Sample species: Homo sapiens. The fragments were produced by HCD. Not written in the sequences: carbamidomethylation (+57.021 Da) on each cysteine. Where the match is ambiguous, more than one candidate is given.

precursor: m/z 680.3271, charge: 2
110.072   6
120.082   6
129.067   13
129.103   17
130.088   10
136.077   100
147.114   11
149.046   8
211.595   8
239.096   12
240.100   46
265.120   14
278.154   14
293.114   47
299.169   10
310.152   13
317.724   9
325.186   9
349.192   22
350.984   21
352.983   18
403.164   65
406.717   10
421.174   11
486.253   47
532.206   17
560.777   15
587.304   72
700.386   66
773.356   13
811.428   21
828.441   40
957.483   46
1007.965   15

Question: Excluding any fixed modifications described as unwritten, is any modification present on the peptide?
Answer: Yes. What should be reported: cyclisation to pyroglutamate on the N-terminus.

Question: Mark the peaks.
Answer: y(1) (147.11) | y(2) (278.15) | y(3) (349.19) | y(4) (486.25) | y(5) (587.30) | y(6) (700.39) | y(7) (828.44) | y(8) (957.48) | y(9)^2 (560.78) | b(2) (240.10) | b(3) (403.16) | b(4) (532.21) | b(6) (773.36) | y(1)-18 (129.10) | y(1)-17 (130.09) | y(7)-17 (811.43) | int(YE-28) (265.12) | int(YE) (293.11) | int(THA) (310.15) | int(QYE) (421.17) | H immonium (110.07) | Y immonium (136.08)

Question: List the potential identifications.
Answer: (-17.03)-QQYEQLTHAMK
Confidence: 99%